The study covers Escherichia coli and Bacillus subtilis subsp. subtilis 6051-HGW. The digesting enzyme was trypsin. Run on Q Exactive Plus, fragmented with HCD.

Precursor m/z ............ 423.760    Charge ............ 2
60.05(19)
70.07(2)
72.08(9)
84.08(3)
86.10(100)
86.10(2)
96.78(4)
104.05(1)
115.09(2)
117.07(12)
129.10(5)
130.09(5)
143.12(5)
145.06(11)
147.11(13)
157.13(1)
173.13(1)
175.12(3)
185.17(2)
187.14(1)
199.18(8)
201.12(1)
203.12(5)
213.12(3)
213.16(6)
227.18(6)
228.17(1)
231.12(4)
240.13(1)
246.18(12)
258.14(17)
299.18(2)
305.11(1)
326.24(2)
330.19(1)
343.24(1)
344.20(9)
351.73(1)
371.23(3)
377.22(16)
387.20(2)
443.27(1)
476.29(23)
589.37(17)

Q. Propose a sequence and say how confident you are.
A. SGLLVMVK
Conf.: high

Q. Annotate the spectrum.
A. 86.10 Imm-L/I, 476.29 y4, 60.05 a1, 258.14 b3, 589.37 y5, 377.22 y3, 147.11 y1, 246.18 y2, 117.07 a2, 145.06 b2, 344.20 int LVM, 72.08 Imm-V, 199.18 int LL-CO, 213.16 int LV, 227.18 int LL, 130.09 y1-NH3, 129.10 y1-H2O, 203.12 int VM-CO, 231.12 int VM, 84.08 Imm-K-NH3, 371.23 b4, 185.17 int LV-CO, 326.24 int LLV, 104.05 Imm-M, 443.27 int LVMV, 343.24 a4, 351.73 y6 2+, 240.13 b3-H2O, 330.19 int VMV, 228.17 y2-H2O

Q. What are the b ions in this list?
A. b2, b3 and b4.

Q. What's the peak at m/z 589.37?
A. The peak at m/z 589.37 belongs to y5, i.e. the last 5 residues (LVMVK), charge 1+.